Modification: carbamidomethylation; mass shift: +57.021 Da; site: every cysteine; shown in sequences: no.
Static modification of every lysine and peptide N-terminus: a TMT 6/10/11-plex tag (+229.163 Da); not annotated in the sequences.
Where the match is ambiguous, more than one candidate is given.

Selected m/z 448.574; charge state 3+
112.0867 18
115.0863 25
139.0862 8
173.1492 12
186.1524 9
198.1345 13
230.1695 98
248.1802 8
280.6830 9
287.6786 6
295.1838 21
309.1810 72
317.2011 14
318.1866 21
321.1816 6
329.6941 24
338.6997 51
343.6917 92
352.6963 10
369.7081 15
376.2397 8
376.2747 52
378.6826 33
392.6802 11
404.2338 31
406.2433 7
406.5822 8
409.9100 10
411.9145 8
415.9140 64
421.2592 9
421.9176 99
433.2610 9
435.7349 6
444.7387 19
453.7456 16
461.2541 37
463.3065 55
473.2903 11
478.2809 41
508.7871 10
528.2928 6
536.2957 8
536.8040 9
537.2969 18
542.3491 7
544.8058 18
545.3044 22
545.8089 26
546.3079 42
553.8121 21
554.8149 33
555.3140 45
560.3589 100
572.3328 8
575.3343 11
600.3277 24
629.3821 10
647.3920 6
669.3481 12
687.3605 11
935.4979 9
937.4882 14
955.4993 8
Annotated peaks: immonium R-NH3 at 112.0867, cleaved tag at 230.1695, y3 2+ at 280.6830, b4 2+ at 309.1810, b1 at 317.2011, b5-H3PO4 2+ at 343.6917, a2 at 376.2397, y1 at 376.2747, b5 2+ at 392.6802, b2 at 404.2338, p-H3PO4 3+ at 415.9140, a3 at 433.2610, b7-H3PO4 2+ at 435.7349, b3 at 461.2541, y2 at 463.3065, y3-H2O at 542.3491, y3 at 560.3589, b4-NH3 at 600.3277, y4-H3PO4 at 629.3821
Candidate sequences:
  SSGRS[Phospho]PSK, 99%
Formula: C47[13C]8H97N14[15N]2O20P
Calculated monoisotopic mass: 1342.7012 Da
Protein match: Protein transport protein Sec61 subunit beta (SEC61B, P60468)
Protein positions: 13-20
Neutral mass: 1342.700 Da

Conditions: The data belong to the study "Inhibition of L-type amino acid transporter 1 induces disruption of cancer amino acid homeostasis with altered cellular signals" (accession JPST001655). The sample was prepared from Homo sapiens. Sample details: material: biliary tract cancer cells; strain: KKU-100; time: 15 min; extract: Fe(III)-IMAC phosphopeptide enrichment. Protease for the digest: trypsin. Acquisition was done on Q Exactive.